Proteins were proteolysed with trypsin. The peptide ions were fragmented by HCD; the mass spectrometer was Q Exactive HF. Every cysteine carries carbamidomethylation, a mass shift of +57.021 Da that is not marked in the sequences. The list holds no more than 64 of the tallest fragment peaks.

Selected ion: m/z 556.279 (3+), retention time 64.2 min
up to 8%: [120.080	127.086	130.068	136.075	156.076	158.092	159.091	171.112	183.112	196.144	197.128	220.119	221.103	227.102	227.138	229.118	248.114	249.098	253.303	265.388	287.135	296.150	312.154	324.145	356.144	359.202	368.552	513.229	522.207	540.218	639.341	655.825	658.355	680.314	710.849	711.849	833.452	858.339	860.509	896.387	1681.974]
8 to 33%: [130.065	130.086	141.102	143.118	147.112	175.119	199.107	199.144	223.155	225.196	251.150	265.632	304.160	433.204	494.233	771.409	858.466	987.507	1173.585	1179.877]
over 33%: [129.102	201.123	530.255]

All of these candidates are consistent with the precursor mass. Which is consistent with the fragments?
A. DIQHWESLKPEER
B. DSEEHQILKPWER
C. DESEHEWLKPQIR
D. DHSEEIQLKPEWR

The peptide is DIQHWESLKPEER (A).

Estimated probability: 99%
Explained peaks:
530.26	y4
201.12	a2
304.16	y2
175.12	y1
987.51	y8
1173.59	y9
265.63	y4 2+
858.47	y7
494.23	b4
433.20	y3
229.12	b2
658.36	y5
159.09	immonium W
513.23	y4-NH3
158.09	y1-NH3
680.31	b5
655.83	y10 2+
896.39	b7
710.85	y11-H2O 2+
287.14	y2-NH3
540.22	HWES internal
356.14	PEE internal